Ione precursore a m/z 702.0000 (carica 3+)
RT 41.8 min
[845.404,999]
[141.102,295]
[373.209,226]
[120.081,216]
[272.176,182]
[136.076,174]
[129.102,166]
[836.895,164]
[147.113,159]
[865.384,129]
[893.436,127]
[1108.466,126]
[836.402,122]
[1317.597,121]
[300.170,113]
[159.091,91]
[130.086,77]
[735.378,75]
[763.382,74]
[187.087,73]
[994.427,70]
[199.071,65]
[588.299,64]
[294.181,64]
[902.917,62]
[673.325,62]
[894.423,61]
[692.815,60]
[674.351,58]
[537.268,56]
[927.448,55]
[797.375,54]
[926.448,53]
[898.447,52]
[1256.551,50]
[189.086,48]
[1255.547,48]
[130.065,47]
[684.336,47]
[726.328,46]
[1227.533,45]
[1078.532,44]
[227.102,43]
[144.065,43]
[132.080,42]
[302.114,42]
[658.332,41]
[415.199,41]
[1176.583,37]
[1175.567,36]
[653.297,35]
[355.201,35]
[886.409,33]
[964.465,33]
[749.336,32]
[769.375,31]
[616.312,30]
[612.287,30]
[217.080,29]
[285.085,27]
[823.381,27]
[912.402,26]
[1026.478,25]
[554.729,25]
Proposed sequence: LWDPRTPC(cam)NAGTFSQPEK
Confidence: 99%
PTMs: carbamidomethylation on C8
Chemical formula: C92H138N26O29S
Calculated monoisotopic mass: 2102.9844 Da
Mass error: -2.9 ppm
Share of listed intensity explained: 53%
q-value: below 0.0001
Precursor neutral mass: 2102.978 Da
Residues the ladder does not order: L1-W2, P4-C8, G11-F13, S14-Q15, P16-E17
Annotated peaks: 120.08 [imm(F)] | 129.10 [y1-H2O] | 130.09 [y1-NH3] | 147.11 [y1] | 159.09 [imm(W)] | 227.10 [int. PE] | 272.18 [a2] | 300.17 [b2] | 302.11 [int. WD] | 355.20 [y3-H2O] | 373.21 [y3] | 415.20 [b3] | 588.30 [y5] | 836.90 [y15-NH3^2] | 845.40 [y15^2] | 893.44 [y8] | 902.92 [y16^2] | 964.47 [y9] | 1026.48 [b8] | 1317.60 [y12-H2O]

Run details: Organisms in this study: Homo sapiens and Mus musculus. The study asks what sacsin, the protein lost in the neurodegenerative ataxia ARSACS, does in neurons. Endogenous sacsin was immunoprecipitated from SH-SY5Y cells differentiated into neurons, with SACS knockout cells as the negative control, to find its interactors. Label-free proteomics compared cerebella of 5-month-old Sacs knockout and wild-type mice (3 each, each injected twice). Experimental condition: strain: C57BL/6; material: cerebellum; genotype: wild type; extract: whole tissue lysate (8 M urea); method: Orbitrap Exploris 480. Protease used: trypsin. The fragmentation method was HCD.